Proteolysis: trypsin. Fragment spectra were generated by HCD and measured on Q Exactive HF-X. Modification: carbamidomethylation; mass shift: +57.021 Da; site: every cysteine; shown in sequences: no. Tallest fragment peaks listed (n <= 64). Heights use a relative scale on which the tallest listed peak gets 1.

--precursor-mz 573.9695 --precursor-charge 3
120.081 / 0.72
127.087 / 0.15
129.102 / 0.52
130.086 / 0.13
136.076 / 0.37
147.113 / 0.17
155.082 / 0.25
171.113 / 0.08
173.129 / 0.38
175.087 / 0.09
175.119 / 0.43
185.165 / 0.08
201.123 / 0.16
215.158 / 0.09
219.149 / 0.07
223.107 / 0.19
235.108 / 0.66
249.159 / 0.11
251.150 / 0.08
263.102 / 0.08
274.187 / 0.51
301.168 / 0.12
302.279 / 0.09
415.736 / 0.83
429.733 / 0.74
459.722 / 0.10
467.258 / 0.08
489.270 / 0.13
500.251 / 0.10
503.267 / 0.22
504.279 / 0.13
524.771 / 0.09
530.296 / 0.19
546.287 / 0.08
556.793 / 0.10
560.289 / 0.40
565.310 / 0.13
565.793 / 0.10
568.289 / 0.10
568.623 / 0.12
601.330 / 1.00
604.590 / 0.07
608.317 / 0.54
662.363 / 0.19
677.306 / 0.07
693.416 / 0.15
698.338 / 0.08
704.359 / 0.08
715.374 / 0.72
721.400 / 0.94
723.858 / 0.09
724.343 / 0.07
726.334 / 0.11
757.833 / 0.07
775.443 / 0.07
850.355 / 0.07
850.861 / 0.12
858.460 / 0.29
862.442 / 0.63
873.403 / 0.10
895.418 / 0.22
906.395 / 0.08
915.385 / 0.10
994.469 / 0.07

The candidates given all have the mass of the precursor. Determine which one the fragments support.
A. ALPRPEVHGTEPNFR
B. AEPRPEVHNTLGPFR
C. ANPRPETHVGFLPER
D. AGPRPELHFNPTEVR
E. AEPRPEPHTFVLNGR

It's D: AGPRPELHFNPTEVR. Number of matched b and y ions: 1 for A, 1 for B, 1 for C, 16 for D and 1 for E.

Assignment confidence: 99%
Interpreted peaks: y5+ = 601.33; b7+ = 721.40; b8++ = 429.73; F immonium = 120.08; y6+ = 715.37; y7+ = 862.44; b6+ = 608.32; y2+ = 274.19; y1+ = 175.12; b10++ = 560.29; b8+ = 858.46; int. GP = 155.08; b9++ = 503.27; int. GP-CO = 127.09; y4+ = 504.28; prec-NH3+++ isotope = 568.62; y5++ = 301.17; y8++ = 500.25; y9++ = 556.79; prec-NH3+++ = 568.29; b13++ = 723.86; int. LH = 251.15